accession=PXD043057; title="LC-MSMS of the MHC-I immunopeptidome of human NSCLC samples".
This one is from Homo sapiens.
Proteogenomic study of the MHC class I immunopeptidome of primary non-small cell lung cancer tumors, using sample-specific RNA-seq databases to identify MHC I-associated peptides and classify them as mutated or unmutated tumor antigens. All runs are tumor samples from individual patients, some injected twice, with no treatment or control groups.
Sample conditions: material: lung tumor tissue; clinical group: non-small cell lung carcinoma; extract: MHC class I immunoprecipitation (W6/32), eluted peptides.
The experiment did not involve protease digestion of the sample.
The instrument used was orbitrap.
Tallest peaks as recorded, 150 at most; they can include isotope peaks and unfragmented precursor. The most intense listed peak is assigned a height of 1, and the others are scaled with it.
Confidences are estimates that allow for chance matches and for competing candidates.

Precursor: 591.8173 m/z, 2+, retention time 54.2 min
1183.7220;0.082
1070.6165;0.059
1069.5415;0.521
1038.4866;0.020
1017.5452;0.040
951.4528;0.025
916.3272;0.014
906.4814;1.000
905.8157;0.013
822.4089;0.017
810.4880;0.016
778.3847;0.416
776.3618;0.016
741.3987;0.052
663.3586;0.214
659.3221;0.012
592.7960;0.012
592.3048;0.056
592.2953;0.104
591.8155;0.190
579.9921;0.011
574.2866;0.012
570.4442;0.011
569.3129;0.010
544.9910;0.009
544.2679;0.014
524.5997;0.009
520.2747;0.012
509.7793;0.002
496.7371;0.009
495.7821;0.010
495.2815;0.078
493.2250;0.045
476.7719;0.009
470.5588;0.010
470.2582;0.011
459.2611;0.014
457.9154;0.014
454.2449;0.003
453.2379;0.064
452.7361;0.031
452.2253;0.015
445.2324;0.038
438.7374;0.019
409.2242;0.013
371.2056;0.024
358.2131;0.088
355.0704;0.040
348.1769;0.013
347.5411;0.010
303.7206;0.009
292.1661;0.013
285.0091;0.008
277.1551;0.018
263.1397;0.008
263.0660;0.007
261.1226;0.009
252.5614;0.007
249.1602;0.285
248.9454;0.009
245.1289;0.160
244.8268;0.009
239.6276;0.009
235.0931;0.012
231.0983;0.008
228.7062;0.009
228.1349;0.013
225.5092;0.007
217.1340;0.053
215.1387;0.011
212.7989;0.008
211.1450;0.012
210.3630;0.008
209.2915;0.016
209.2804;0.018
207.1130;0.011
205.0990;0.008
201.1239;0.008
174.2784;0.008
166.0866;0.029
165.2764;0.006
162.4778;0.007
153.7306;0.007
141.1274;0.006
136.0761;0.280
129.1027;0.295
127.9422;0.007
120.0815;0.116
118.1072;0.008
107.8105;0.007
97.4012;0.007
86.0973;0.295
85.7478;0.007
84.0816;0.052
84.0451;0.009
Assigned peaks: 166.0866: y1 +F; 663.3586: y5; 778.3847: y6 +D; 906.4814: y7 +K; 1069.5415: y8 +Y; 277.1551: b2 +IY; 520.2747: b4 +KD; 452.7361: b7^2 +NRN; 1017.5452: b8 +L; 445.2324: y7-17^2; 249.1602: a2; 591.8155: prec^2; 228.1349: internal-NL; 292.1661: internal-YK; 84.0816: immonium K-17; 86.0973: immonium L/I; 120.0815: immonium F; 136.0761: immonium Y
Possible sequences: {"IYKDNRNLF": "99%"}
Formula: C54H83N15O15
Mass error: +0.6 ppm
Explained intensity: 66%
Backbone bonds with an ion: 6 of 8
Order not fixed by the main ion series: N5-N7